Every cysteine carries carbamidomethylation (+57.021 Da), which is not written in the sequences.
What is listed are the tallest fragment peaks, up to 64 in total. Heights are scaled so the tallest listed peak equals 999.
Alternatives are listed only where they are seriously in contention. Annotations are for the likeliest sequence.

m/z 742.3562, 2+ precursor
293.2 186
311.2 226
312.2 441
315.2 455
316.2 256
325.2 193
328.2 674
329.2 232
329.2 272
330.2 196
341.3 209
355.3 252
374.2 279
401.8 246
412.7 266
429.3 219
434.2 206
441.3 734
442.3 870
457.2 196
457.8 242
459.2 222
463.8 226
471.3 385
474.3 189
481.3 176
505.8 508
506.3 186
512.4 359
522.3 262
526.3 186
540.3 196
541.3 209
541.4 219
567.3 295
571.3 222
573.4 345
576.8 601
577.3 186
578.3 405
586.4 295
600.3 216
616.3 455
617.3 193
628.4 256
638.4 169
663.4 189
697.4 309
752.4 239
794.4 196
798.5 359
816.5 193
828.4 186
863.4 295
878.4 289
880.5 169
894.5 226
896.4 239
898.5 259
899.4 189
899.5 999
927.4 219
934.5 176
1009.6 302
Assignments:
  311.2 b3-NH3 or y2-H2O
  328.2 b3
  441.3 b4
  512.4 a5
  522.3 b5-H2O
  540.3 b5
  571.3 y4
  896.4 b9-NH3
Matches:
1. AQQLVGDNSIEYF | weak

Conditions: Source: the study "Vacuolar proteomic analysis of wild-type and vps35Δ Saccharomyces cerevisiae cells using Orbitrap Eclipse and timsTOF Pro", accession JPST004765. The sample analysed here came from Saccharomyces cerevisiae. The sample: strain: BY4741; material: isolated vacuoles; genotype: wild type; time: stationary phase. The peptides come from proteins digested with trypsin. Fragment m/z values are accurate only to about 0.5.